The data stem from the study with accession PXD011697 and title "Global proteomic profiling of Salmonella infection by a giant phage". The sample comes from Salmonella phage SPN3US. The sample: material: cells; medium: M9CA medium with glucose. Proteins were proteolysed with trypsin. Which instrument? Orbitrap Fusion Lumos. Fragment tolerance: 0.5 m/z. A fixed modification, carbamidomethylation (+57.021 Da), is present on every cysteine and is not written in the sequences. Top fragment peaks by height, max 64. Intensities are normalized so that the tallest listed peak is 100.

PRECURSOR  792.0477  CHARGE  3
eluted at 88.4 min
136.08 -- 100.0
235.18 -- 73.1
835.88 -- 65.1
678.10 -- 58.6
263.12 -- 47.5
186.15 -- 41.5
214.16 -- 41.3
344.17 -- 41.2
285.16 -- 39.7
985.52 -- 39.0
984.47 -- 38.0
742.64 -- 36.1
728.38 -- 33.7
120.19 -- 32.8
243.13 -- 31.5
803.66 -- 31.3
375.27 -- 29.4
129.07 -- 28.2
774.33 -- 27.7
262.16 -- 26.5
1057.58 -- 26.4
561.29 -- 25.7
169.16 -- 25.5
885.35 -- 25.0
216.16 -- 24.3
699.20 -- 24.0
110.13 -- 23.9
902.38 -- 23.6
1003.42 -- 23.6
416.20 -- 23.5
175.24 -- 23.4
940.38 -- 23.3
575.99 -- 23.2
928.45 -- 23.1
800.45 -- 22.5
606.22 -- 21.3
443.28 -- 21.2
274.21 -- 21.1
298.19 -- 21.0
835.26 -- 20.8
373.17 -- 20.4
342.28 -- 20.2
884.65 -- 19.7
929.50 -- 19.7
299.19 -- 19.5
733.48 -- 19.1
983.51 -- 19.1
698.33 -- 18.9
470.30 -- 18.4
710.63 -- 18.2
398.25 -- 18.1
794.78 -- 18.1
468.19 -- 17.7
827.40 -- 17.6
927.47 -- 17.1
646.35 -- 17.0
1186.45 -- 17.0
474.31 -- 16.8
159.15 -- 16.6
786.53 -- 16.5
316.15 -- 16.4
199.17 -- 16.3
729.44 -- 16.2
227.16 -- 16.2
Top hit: VYTNQVWEGFFTGM(ox)HSVISR 0.99
Modifications: oxidation on M14 | Molecular formula: C108H156N28O31S | Monoisotopic mass: 2373.1212 Da | Share of listed intensity explained: 41% | Cleavages seen: 14 of 19 | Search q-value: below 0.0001 | Precursor neutral mass: 2373.121 Da | Residues whose order the peaks leave open: V1-Y2, T3-Q5, G9-F10, G13-M14
Interpreted peaks:
  175.24 y1
  262.16 y2
  375.27 y3
  474.31 y4
  561.29 y5
  698.33 y6
  902.38 y8
  1003.42 y9
  575.99 y10^2
  678.10 y12^2
  742.64 y13^2
  835.88 y14^2
  263.12 b2
  606.22 b5
  827.40 y7-H2O
  235.18 a2
  885.35 y15^2 or y8-NH3
  110.13 immonium H
  120.19 immonium F
  136.08 immonium Y
  159.15 immonium W